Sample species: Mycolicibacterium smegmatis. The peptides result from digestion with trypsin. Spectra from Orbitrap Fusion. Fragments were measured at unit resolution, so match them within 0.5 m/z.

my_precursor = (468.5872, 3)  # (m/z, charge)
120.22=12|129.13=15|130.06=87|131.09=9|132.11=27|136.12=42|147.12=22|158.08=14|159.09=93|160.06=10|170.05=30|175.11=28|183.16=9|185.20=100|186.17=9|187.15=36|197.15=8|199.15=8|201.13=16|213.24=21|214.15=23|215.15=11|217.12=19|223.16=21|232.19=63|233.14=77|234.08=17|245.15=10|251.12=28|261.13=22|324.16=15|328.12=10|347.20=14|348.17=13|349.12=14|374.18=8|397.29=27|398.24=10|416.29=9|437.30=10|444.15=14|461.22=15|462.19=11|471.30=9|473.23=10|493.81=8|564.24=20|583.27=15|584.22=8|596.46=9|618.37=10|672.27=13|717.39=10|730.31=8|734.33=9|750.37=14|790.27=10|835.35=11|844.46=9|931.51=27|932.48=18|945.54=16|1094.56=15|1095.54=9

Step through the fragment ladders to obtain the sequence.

At charge 3+, a precursor m/z of 468.5872 gives a neutral mass of 1402.740 Da.

With water plus a proton (19.018) as the starting point, the y ladder from the C-terminus reads:
y1 147.12: +128.10 = K/Q
y3 397.29: +250.17 = tentatively H + L/I, or S + Y, order unknown
y4 583.27: +185.98 = W
y5 730.31: +147.04 = F
y6 844.46: +114.15 = N
y7 931.51: +87.05 = S
y8 1094.56: +163.05 = Y
MH+ minus the last y ion: 309.19 = a stretch that the mass alone does not identify

The b ladder begins at 1.007 (a proton) and is read from the N-terminus:
b2 213.24: +212.23 = tentatively D + P, or L/I + V, order unknown
b4 473.23: +259.99 = tentatively E + M, or F + L/I, or L/I + M(+15.99), or P + Y, order unknown

Given the precursor mass, the b ion at 213.24 and the y ion at 1094.56 break bonds that are 96.95 apart: P

That gives {212.23}PYSNFW{250.17}(K/Q); these steps do not settle the rest.

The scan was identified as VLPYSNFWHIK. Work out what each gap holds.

212.23 = VL (calculated 212.152)
250.17 = HI (calculated 250.143)
Its calculated mass is 1402.740 Da, and the precursor gives 1402.740.

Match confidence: 99%
Peaks accounted for:
- 147.12: y1
- 397.29: y3
- 583.27: y4
- 730.31: y5
- 844.46: y6
- 931.51: y7
- 1094.56: y8
- 596.46: y9++
- 213.24: b2
- 473.23: b4
- 129.13: y1-H2O
- 185.20: a2
- 120.22: imm. F
- 136.12: imm. Y
- 159.09: imm. W
- 398.24: y3 iso1
- 932.48: y7 iso1
- 1095.54: y8 iso1